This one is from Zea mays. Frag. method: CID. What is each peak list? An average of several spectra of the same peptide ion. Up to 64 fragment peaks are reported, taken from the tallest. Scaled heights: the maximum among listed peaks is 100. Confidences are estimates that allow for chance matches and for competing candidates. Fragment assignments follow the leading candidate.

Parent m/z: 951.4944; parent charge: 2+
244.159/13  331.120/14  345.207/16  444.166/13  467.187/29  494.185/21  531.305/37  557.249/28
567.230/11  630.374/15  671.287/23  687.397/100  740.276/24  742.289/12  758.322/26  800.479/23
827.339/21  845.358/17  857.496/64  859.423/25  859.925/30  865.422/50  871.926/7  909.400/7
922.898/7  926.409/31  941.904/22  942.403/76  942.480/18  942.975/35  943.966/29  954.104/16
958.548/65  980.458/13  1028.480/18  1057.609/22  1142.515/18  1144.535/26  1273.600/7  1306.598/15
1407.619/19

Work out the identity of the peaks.
y5 531.305, y6 630.374, y7 687.397, y8 800.479, y9 857.496, y10 958.548, y11 1057.609, y17²⁺ 859.423, b5 557.249, b6 671.287, b7 758.322, b8 845.358, b8-H2O 827.339, b9-H2O 926.409, parent-H2O²⁺ 942.480, parent-NH3²⁺ 942.975, internal ENS 331.120, internal ANEE 444.166, y17²⁺ isotope 859.925

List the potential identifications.
1) IANEENSSVTGIGVDGLVK: near certain, 99%

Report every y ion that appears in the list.
y5, y6, y7, y8, y9, y10, y11 and y17.

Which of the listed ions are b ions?
b5, b6, b7 and b8.

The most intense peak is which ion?
m/z 687.397 is due to y7, that is, the last 7 residues (GVDGLVK), charge 1+.

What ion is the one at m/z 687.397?
The ion y7 accounts for m/z 687.397: the last 7 residues (GVDGLVK), charge 1+.